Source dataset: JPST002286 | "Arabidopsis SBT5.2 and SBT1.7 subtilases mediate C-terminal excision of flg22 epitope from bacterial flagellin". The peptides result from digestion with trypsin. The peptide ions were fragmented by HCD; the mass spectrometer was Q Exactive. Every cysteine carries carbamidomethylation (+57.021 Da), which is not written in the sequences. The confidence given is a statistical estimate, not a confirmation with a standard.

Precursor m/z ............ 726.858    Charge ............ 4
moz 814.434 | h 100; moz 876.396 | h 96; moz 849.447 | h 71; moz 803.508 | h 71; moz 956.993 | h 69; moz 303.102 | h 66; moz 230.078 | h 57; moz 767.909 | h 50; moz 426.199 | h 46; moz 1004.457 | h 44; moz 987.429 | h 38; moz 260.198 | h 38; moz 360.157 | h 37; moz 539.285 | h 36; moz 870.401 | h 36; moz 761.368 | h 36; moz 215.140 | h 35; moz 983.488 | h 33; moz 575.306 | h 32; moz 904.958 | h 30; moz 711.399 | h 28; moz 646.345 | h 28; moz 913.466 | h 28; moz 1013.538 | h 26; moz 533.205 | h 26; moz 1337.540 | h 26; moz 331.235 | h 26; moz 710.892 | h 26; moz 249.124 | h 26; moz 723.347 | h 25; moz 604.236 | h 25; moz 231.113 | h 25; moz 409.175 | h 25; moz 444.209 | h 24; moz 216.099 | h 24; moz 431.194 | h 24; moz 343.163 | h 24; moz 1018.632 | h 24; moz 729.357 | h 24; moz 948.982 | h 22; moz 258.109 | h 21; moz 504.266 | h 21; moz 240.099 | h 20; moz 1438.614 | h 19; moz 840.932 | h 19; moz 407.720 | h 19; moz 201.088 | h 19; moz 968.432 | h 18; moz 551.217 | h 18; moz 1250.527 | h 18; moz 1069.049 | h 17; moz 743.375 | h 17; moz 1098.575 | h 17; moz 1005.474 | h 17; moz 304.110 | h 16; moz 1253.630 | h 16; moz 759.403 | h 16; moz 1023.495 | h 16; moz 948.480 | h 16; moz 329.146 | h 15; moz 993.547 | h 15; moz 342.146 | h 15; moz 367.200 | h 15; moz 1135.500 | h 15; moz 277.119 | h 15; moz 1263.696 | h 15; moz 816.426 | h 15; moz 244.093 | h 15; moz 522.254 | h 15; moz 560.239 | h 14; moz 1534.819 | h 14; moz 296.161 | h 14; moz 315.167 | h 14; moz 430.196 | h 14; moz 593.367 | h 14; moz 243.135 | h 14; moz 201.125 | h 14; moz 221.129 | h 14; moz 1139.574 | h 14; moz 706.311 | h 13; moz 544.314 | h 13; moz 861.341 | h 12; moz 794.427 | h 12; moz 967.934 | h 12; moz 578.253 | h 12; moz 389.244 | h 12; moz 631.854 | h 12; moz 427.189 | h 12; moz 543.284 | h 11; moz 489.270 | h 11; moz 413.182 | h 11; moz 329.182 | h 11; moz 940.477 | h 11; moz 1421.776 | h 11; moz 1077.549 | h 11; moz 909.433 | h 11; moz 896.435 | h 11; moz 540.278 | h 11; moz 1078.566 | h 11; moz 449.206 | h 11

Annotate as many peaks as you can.
260.198,y2
331.235,y3
593.367,y5
803.508,y7
1018.632,y9
631.854,y11++
710.892,y13++
1534.819,y14
767.909,y14++
849.447,y15++
913.466,y16++
956.993,y17++
1013.538,y18++
1077.549,y19++
303.102,b2
551.217,b4
759.403,y14-NH3++
840.932,y15-NH3++
904.958,y16-NH3++
948.480,y17-NH3++
1069.049,y19-NH3++
533.205,b4-H2O
604.236,b5-H2O
861.341,b7-H2O
329.146,internal AEQ
329.182,internal QLS
430.196,internal TAEQ
449.206,internal EFTA
544.314,internal PIYVA
711.399,y13++ isotope
948.982,y17-NH3++ isotope

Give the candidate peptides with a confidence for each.
[+42.0106]-MEFTAEQLSQYNGTDESKPIYVAIK
Chance of being right: 99%

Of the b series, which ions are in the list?
b2 and b4.

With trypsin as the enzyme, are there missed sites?
Missed sites: 0.

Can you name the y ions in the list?
y2, y3, y5, y7, y9, y11, y13, y14, y15, y16, y17, y18 and y19.